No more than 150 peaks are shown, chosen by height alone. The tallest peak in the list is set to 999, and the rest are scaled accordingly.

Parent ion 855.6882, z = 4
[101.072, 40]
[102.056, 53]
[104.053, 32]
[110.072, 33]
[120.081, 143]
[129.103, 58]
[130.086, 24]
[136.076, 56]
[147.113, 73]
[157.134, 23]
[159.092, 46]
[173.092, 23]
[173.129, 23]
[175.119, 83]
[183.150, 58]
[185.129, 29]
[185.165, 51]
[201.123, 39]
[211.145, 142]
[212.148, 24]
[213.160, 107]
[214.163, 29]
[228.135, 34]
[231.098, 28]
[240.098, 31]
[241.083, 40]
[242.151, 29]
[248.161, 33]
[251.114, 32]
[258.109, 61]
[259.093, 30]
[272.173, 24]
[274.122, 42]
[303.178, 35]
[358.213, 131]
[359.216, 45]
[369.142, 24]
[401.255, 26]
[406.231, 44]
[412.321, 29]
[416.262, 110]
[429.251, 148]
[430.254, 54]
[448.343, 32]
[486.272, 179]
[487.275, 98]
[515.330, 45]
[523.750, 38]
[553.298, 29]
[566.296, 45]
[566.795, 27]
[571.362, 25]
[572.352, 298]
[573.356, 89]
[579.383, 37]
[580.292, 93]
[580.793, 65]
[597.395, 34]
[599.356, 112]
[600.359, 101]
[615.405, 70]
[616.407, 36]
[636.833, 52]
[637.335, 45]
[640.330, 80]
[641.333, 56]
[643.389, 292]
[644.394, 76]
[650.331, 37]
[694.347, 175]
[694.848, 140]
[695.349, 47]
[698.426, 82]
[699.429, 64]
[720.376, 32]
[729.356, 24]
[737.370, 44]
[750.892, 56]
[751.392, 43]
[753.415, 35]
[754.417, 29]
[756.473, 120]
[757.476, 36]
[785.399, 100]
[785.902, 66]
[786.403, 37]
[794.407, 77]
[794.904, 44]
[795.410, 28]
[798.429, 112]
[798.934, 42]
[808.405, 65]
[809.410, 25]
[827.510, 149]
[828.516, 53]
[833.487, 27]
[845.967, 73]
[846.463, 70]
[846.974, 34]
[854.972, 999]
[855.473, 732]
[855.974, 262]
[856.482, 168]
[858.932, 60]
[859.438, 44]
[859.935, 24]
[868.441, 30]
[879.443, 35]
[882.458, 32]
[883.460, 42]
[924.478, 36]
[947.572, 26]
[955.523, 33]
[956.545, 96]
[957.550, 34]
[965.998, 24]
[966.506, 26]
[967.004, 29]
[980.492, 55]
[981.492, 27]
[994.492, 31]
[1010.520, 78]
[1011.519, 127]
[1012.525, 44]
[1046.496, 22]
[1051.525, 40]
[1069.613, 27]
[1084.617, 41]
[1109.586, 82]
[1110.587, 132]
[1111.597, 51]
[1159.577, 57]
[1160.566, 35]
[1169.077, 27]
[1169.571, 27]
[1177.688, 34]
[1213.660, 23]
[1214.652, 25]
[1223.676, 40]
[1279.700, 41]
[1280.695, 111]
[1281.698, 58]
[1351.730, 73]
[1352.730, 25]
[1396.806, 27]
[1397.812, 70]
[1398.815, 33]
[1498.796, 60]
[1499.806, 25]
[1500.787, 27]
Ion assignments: y(1) +R (175.12), y(2) +Q (303.18), y(3) +L (416.26), y(4) +V (515.33), y(5) +G (572.35), y(6) +A (643.39), y(7) +I (756.47), y(8) +A (827.51), y(9) +E (956.55), y(10) +Q (1084.62), y(11) +E (1213.66), b(2) +(ac)-AH (251.11), b(10) (1046.50), b(10)^2 (523.75), b(11) +L (1159.58), b(11)^2 (580.29), b(12)^2 +L (636.83), b(13)^2 +D (694.35), b(14)^2 +L (750.89), b(15)^2 +S (794.41), b(17)^2 +FL (924.48), b(15)-18^2 (785.40), b(16)-18^2 (858.93), b(18)-18^2 (966.00), int(AGV) (228.14), int(IAG) (242.15), int(PKPET) (553.30), imm(Q) (101.07), imm(E) (102.06), imm(H) (110.07), imm(F) (120.08), y(5) iso1 (573.36), b(11)^2 iso1 (580.79), b(12)^2 iso1 (637.34), y(6) iso1 (644.39), b(13)^2 iso1 (694.85), b(13)^2 iso2 (695.35), b(14)^2 iso1 (751.39), y(7) iso1 (757.48), b(15)-18^2 iso1 (785.90), b(15)-18^2 iso2 (786.40), b(15)^2 iso1 (794.90), b(15)^2 iso2 (795.41), y(8) iso1 (828.52), b(16)-18^2 iso1 (859.44), b(16)-18^2 iso2 (859.94), y(9) iso1 (957.55), b(18)-18^2 iso1 (966.51), b(18)-18^2 iso2 (967.00)
Putative peptide: (ac)-AHGPKPETEGLLDLSFLTEEEQEAIAGVLQR
ID confidence: 0.99
Also possible: none
Modifications: acetylation on the N-terminus
Molecular formula: C150H239N39O52
Monoisotopic mass: 3418.7256 Da
Cleavages seen: 19 of 30
Observed mass: 3418.724 Da

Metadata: The analysed material came from Homo sapiens. Fragmentation: HCD.